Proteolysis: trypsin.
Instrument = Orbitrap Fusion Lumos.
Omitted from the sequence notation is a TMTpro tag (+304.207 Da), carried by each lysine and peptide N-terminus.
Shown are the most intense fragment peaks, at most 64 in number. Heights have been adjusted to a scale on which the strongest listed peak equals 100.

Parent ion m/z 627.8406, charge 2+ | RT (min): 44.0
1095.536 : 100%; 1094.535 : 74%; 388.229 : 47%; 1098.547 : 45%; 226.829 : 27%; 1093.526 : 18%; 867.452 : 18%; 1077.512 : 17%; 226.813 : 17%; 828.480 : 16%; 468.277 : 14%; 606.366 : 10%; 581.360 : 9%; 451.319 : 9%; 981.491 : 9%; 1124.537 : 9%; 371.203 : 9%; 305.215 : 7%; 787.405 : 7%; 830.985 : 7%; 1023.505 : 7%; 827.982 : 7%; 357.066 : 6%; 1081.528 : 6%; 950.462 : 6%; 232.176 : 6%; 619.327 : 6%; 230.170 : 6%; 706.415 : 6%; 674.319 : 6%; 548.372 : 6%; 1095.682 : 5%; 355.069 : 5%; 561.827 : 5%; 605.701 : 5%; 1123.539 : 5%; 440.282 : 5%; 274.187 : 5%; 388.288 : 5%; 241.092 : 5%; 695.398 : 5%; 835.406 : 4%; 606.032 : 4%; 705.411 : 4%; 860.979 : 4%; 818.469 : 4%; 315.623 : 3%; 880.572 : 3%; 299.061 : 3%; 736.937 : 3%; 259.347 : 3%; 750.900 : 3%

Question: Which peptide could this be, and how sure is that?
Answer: YLNGDNVR
Confidence: 0.98

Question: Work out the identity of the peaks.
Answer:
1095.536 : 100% unassigned; 1094.535 : 74% unassigned; 388.229 : 47% y3; 1098.547 : 45% unassigned; 226.829 : 27% unassigned; 1093.526 : 18% unassigned; 867.452 : 18% b5; 1077.512 : 17% unassigned; 226.813 : 17% unassigned; 828.480 : 16% unassigned; 468.277 : 14% b1; 606.366 : 10% unassigned; 581.360 : 9% b2; 451.319 : 9% unassigned; 981.491 : 9% b6; 1124.537 : 9% unassigned; 371.203 : 9% y3-NH3; 305.215 : 7% cleaved tag; 787.405 : 7% y7; 830.985 : 7% unassigned; 1023.505 : 7% unassigned; 827.982 : 7% unassigned; 357.066 : 6% unassigned; 1081.528 : 6% unassigned; 950.462 : 6% unassigned; 232.176 : 6% unassigned; 619.327 : 6% precursor-NH3(2+); 230.170 : 6% unassigned; 706.415 : 6% unassigned; 674.319 : 6% y6; 548.372 : 6% unassigned; 1095.682 : 5% unassigned; 355.069 : 5% unassigned; 561.827 : 5% unassigned; 605.701 : 5% unassigned; 1123.539 : 5% unassigned; 440.282 : 5% a1; 274.187 : 5% y2; 388.288 : 5% unassigned; 241.092 : 5% unassigned; 695.398 : 5% b3; 835.406 : 4% unassigned; 606.032 : 4% unassigned; 705.411 : 4% unassigned; 860.979 : 4% unassigned; 818.469 : 4% unassigned; 315.623 : 3% unassigned; 880.572 : 3% unassigned; 299.061 : 3% unassigned; 736.937 : 3% unassigned; 259.347 : 3% unassigned; 750.900 : 3% unassigned

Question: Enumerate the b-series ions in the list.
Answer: b1, b2, b3, b5 and b6.

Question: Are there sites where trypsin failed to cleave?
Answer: No.

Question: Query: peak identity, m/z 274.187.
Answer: The signal at m/z 274.187 corresponds to y2, namely the last 2 residues (VR), charge 1+.

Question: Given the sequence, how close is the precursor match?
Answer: The calculated value is m/z 627.8417, and the resulting error is -1.8 ppm.